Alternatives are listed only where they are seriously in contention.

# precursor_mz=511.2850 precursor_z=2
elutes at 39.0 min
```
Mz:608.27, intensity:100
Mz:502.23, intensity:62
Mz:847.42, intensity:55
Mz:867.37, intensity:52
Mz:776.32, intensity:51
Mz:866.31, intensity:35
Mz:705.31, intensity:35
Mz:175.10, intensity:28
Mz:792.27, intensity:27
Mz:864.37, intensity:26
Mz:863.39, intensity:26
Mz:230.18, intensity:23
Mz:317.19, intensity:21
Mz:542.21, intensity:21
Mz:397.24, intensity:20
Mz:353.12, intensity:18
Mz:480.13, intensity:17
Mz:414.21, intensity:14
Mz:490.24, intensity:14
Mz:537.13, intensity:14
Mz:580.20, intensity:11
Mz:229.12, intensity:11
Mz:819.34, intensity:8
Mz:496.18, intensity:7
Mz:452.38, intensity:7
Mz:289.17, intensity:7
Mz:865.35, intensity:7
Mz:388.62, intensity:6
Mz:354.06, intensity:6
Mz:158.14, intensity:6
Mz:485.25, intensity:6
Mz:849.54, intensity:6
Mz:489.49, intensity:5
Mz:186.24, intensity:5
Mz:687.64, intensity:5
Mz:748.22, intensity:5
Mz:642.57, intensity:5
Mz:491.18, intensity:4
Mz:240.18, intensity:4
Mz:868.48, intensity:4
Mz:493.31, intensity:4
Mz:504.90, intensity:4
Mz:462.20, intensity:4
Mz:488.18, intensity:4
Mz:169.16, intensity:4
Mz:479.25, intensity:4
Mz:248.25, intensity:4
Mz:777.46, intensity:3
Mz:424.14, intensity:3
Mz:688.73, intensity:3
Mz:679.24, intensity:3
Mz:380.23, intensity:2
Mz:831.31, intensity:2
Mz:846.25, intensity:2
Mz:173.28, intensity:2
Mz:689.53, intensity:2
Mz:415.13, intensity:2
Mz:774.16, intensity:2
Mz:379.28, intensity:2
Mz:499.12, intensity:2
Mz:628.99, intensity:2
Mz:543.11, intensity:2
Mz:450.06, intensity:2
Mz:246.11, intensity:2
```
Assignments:
175.10 y(1) +R
246.11 y(2) +A
414.21 y(4) +PA
485.25 y(5) +A
542.21 y(6) +G
705.31 y(7) +Y
353.12 y(7)^2+
480.13 b(2) +(+229.16)-SY
537.13 b(3) +G
608.27 b(4) +A
776.32 b(6) +PA
847.42 b(7) +A
158.14 y(1)-NH3
229.12 y(2)-NH3
397.24 y(4)-NH3
462.20 b(2)-H2O
289.17 a(1)
317.19 y(3) or b(1)
502.23 p-H2O^2+
415.13 y(4) M+1
543.11 y(6) M+1
777.46 b(6) M+1
Putative IDs: {"(+229.16)-SYGAPAAR": "firm, 99%"}
PTMs: a TMT 6/10/11-plex tag on the N-terminus
Calculated mass: 1020.5555 Da
Share of listed intensity explained: 59%
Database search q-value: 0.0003
Taxon: Paratrimastix pyriformis
Residues whose order the peaks leave open: P5-A6

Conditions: Derived from Paratrimastix pyriformis. Experimental condition: material: cells; tmt channels: differential centrifugation subcellular fractions (LOPIT). The proteins underwent trypsin digestion. The peptide ions were fragmented by CID; the mass spectrometer was Orbitrap Fusion. Fragments were measured at unit resolution, so match them within 0.5 m/z.